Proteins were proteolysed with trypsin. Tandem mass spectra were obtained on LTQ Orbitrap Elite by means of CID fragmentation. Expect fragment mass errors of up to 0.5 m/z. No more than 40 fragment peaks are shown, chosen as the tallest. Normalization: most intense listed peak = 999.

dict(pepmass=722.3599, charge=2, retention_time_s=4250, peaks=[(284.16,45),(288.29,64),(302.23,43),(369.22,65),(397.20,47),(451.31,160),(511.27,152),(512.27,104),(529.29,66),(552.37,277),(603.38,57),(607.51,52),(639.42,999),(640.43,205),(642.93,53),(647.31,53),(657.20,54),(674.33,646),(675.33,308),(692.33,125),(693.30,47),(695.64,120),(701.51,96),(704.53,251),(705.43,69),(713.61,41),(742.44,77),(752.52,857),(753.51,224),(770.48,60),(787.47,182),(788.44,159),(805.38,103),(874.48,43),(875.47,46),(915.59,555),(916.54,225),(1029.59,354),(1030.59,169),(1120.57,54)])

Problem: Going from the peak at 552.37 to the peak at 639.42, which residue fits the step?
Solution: Spacing 87.05 -> serine (S), residue mass 87.03.

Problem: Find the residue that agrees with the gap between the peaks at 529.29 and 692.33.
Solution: The interval measures 163.04 and matches tyrosine (Y), residue mass 163.06.

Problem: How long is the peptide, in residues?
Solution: Length: 12 residues.

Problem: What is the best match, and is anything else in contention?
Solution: EGDLNYLSTYLR [0.99]

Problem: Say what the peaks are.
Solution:
ion	m/z
y2	288.29
y3	451.31
y4	552.37
y5	639.42
y6	752.52
y7	915.59
y8	1029.59
b3	302.23
b5	529.29
b6	692.33
b7	805.38
b3-H2O	284.16
b4-H2O	397.20
b5-H2O	511.27
b6-H2O	674.33
b7-H2O	787.47
b8-H2O	874.48
b8-NH3	875.47
p-H2O^2+	713.61
y5 13C	640.43
b6-H2O 13C	675.33
b6 13C	693.30
y6 13C	753.51
y7 13C	916.54
y8 13C	1030.59

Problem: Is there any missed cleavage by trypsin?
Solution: No site was missed.

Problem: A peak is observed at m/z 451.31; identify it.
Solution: The peak at m/z 451.31 is the ion y3, which here means the last 3 residues (YLR), charge 1+.

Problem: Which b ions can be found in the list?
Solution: b3, b5, b6 and b7.

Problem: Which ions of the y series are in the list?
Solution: y2, y3, y4, y5, y6, y7 and y8.